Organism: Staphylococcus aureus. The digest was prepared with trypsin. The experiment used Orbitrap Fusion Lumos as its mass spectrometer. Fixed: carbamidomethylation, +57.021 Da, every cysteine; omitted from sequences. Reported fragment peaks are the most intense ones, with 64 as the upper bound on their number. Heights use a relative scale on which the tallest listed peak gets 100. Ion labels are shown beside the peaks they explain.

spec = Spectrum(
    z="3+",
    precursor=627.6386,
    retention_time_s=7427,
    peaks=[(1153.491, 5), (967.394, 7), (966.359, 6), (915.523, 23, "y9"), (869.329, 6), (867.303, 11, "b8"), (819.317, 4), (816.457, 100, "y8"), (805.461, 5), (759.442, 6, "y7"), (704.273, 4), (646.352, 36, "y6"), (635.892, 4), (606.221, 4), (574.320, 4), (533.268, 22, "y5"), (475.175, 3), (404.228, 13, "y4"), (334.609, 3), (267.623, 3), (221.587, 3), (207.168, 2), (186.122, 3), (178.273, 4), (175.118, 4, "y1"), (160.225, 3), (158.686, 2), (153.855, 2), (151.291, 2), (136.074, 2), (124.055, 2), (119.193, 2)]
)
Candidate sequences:
  FDMCGAANVVGIIEAASR	strong, 90%
Mods: only the fixed ones; Elemental formula: C79H129N23O26S2; Theoretical neutral mass: 1879.8921 Da; Mass error: +1.0 ppm; Intensity explained: 71%